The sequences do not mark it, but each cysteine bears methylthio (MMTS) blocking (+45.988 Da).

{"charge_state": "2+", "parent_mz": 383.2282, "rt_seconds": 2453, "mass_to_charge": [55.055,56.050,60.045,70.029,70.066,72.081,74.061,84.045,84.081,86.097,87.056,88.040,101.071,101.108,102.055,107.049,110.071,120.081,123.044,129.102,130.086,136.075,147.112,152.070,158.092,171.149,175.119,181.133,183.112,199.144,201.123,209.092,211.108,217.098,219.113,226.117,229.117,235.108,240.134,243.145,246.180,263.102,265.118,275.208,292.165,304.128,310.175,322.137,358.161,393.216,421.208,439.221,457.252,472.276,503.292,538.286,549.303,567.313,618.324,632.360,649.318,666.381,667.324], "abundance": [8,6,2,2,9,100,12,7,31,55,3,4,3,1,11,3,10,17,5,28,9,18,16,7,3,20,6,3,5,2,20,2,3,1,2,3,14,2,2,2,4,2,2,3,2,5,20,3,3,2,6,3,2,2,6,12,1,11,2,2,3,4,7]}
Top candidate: VVGTYVK
How sure: 98%
Modified residues: none
Monoisotopic mass: 764.4432 Da
Error: -1.8 ppm
Share of listed intensity explained: 49%
Bonds covered: 4 of 6
Measured neutral mass: 764.442 Da
Residues the ladder does not order: G3-Y5
Matched peaks:
ion	m/z
y1 +K	147.112
y2 +V	246.180
y5 +GTY	567.313
y6 +V	666.381
b2 +VV	199.144
y1-H2O	129.102
y1-NH3	130.086
y5-H2O	549.303
b2-H2O	181.133
a2	171.149
int(GTY-H2O)	304.128
int(GTY)	322.137
int(VGTY)	421.208
imm V	72.081
imm T	74.061
imm K-NH3	84.081
imm K	101.108
imm Y	136.075

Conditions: Organism of origin: Saccharomyces cerevisiae. Yeast grown in YPD to mid-log phase and lysed by cryogrinding with NEM. Lysate was native or urea-denatured, then pulled down with OtUBD or control resin and eluted with glycine pH 2.5. Proteins were MMTS-alkylated, trypsin-digested and analysed by LC-MS/MS on a Q Exactive. The sample: material: whole cell lysate, affinity pulldown eluate; medium: YPD; time: mid-exponential phase. The protease used was trypsin. MS instrument: Q Exactive.